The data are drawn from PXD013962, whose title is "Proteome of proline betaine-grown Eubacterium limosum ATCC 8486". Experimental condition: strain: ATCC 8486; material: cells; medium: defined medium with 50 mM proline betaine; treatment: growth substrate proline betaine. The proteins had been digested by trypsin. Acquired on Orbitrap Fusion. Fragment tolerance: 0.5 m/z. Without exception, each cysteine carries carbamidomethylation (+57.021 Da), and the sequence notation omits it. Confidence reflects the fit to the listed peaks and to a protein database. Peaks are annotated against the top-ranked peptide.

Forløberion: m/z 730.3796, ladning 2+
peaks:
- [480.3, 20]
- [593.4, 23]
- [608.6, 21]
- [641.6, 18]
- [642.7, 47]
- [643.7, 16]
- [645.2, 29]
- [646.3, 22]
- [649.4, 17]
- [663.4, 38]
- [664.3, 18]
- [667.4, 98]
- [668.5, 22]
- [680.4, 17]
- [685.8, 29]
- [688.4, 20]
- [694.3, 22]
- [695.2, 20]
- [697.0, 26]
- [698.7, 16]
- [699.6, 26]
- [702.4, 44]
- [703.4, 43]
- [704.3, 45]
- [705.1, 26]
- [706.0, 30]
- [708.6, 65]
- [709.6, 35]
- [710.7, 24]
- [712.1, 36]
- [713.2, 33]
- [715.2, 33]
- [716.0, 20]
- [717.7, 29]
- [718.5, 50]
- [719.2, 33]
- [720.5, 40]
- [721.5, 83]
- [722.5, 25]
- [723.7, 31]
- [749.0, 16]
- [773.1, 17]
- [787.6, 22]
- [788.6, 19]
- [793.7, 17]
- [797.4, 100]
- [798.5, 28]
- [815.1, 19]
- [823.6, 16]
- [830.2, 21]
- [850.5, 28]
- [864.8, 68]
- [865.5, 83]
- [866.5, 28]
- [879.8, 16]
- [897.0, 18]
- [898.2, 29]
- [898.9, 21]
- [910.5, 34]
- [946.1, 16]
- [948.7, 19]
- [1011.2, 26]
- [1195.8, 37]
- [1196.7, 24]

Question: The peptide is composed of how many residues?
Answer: Peptide length = 13 residues.

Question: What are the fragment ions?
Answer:
| m/z | ion |
|---|---|
| 480.3 | y4 |
| 593.4 | y5 +L |
| 797.4 | y7 +GF |
| 910.5 | y8 +L |
| 1195.8 | y11 +GDL |
| 663.4 | b6 |
| 720.5 | b7 +G |
| 721.5 | p-H2O(2+) |
| 664.3 | b6 iso1 |
| 798.5 | y7 iso1 |
| 1196.7 | y11 iso1 |

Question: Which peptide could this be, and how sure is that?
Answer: TYGDLLGFLTTMK
Probability correct: 99%